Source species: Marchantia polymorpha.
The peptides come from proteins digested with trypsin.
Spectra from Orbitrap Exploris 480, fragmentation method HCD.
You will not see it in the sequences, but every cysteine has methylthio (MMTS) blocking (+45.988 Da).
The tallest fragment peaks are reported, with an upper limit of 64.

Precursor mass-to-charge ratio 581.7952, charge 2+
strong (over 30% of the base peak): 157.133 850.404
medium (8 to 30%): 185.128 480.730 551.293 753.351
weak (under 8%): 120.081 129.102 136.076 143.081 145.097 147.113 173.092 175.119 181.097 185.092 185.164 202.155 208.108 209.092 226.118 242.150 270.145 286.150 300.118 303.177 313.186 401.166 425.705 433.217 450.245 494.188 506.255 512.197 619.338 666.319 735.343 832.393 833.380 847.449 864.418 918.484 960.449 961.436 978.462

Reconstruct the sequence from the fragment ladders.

The 2+ precursor ion, m/z 581.7952, has neutral mass 1161.576 Da.

The y ions, taken from the C-terminus, build up from water plus a proton (19.018):
y1 175.119: +156.101 = R
y2 303.177: +128.058 = Q
y3 450.245: +147.068 = F
y4 551.293: +101.048 = T
y5 666.319: +115.026 = D
y6 753.351: +87.032 = S
y7 850.404: +97.053 = P
y8 978.462: +128.058 = Q
From the last y ion to the intact peptide (MH+): 184.12 = perhaps A + L/I (order unknown)

b series, N-terminal residue first, counted from a proton (1.007):
b2 185.128: +184.121 = perhaps A + L/I (order unknown)
b3 313.186: +128.058 = Q

That gives [184.121 Da]QPSDTFQR; these steps do not settle the rest.

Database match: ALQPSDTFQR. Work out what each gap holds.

Gap 184.121 -> AL (184.121)
Whole peptide: calculated 1161.578 Da, measured 1161.576.

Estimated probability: 99%
Fragment assignments:
120.081 → Imm-F
157.133 → a2
175.119 → y1
185.092 → internal PS
185.128 → b2
226.118 → internal QP
242.150 → internal LQ
286.150 → y2-17
300.118 → internal PSD
303.177 → y2
313.186 → b3
401.166 → internal PSDT
425.705 → y7(2+)
433.217 → y3-17
450.245 → y3
480.730 → y8-18(2+)
551.293 → y4
666.319 → y5
735.343 → y6-18
753.351 → y6
832.393 → y7-18
833.380 → y7-17
850.404 → y7
960.449 → y8-18
961.436 → y8-17
978.462 → y8